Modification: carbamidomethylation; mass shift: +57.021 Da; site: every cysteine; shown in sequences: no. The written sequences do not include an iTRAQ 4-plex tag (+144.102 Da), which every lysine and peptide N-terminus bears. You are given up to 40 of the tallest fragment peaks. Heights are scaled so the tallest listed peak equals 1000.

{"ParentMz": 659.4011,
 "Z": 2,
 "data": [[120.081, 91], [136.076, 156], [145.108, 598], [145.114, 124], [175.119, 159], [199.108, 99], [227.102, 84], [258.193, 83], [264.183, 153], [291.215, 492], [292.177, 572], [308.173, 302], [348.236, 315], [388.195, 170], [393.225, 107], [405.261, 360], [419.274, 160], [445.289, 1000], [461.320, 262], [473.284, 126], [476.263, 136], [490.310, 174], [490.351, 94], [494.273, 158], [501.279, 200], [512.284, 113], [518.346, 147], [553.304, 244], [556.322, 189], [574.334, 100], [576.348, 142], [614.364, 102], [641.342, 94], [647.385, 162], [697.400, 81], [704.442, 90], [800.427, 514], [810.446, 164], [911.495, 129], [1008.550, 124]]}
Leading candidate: EGGLLTLAGAK
Probability correct: 0.99
Other possibilities: none
Chemical formula: C53[13C]6H104N14[15N]2O17 | Theoretical neutral mass: 1316.7907 Da | Intensity explained: 26% | Bond coverage: 6 of 10 | Source protein: Dihydropteridine reductase (Qdpr, Q8BVI4) | Location: 125-135 | Protein's organism: Mus musculus | Precursor neutral mass: 1316.788 Da | Residues whose order the peaks leave open: E1-G3, T6-L7, G9-A10
Explained peaks: 145.108 = whole tag, 291.215 = y1, 501.279 = b4, 490.310 = y4, 388.195 = b3, 419.274 = y3, 473.284 = y4-NH3, 614.364 = b5, 704.442 = y6, 697.400 = b6-H2O

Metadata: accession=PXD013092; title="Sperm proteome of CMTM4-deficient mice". Origin (species): Mus musculus. Sample details: material: sperm; itraq mix: Cmtm4 knockout and wild type. Proteolytic enzyme: trypsin. Measurements were performed with Q Exactive as the instrument.